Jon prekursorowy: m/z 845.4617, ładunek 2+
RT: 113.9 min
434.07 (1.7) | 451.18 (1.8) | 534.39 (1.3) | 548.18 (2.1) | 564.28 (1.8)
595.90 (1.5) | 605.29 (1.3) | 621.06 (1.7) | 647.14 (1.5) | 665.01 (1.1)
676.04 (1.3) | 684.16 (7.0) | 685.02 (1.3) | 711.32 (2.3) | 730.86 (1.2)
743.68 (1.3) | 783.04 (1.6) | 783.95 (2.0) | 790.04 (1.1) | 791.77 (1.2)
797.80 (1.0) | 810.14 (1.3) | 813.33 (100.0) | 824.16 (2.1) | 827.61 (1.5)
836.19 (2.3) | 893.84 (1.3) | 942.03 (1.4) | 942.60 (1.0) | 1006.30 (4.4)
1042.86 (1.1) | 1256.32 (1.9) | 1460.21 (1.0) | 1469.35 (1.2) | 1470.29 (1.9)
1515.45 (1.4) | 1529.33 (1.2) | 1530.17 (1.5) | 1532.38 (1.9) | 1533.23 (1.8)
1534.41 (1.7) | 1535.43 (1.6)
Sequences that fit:
1) [+304.2071]-EGGVM[+15.9949]IVPLSPDR (probable, 90%)
Modified residues: a TMTpro tag on the N-terminus and oxidation on M5
Elemental formula: C67[13C]7H125N17[15N]2O23S
Calculated monoisotopic mass: 1688.9092 Da
Mass error: -0.2 ppm
Share of listed intensity explained: 10%
Bonds covered: 2 of 12
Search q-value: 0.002
Neutral mass: 1688.909 Da
Peak annotations:
434.07 (1.7) [unknown] | 451.18 (1.8) [unknown] | 534.39 (1.3) [unknown] | 548.18 (2.1) [b3+] | 564.28 (1.8) [unknown]
595.90 (1.5) [unknown] | 605.29 (1.3) [unknown] | 621.06 (1.7) [unknown] | 647.14 (1.5) [unknown] | 665.01 (1.1) [unknown]
676.04 (1.3) [unknown] | 684.16 (7.0) [y6+] | 685.02 (1.3) [y6+ iso1] | 711.32 (2.3) [unknown] | 730.86 (1.2) [unknown]
743.68 (1.3) [unknown] | 783.04 (1.6) [unknown] | 783.95 (2.0) [unknown] | 790.04 (1.1) [unknown] | 791.77 (1.2) [unknown]
797.80 (1.0) [unknown] | 810.14 (1.3) [unknown] | 813.33 (100.0) [unknown] | 824.16 (2.1) [unknown] | 827.61 (1.5) [unknown]
836.19 (2.3) [precursor-H2O++] | 893.84 (1.3) [unknown] | 942.03 (1.4) [unknown] | 942.60 (1.0) [unknown] | 1006.30 (4.4) [b7+]
1042.86 (1.1) [unknown] | 1256.32 (1.9) [unknown] | 1460.21 (1.0) [unknown] | 1469.35 (1.2) [unknown] | 1470.29 (1.9) [unknown]
1515.45 (1.4) [unknown] | 1529.33 (1.2) [unknown] | 1530.17 (1.5) [unknown] | 1532.38 (1.9) [unknown] | 1533.23 (1.8) [unknown]
1534.41 (1.7) [unknown] | 1535.43 (1.6) [unknown]

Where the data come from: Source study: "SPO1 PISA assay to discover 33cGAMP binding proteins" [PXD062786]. The material is from Bacillus phage SPO1. The study asks which proteins in Bacillus phage SPO1-infected cell lysate bind the bacterial immune signal 3′3′-cGAMP, as part of discovering the anti-CBASS protein Acb4. Lysates were incubated with buffer, 3′3′-cGAMP or 3′3′-cGG, heated across a temperature gradient, and the soluble proteins were compared by TMT-multiplexed proteome integral solubility alteration (PISA) proteomics. Sample details: material: phage-infected cell lysate; extract: soluble protein after heat treatment (PISA); multiplexed conditions: buffer control, 3′3′-cGAMP 200 µM, 3′3′-cGG 200 µM; heat gradient 48–58 °C. Enzyme: trypsin. Instrument used: Orbitrap Eclipse. Fragmentation used: CID. The fragment scans are low resolution (about ±0.5 m/z).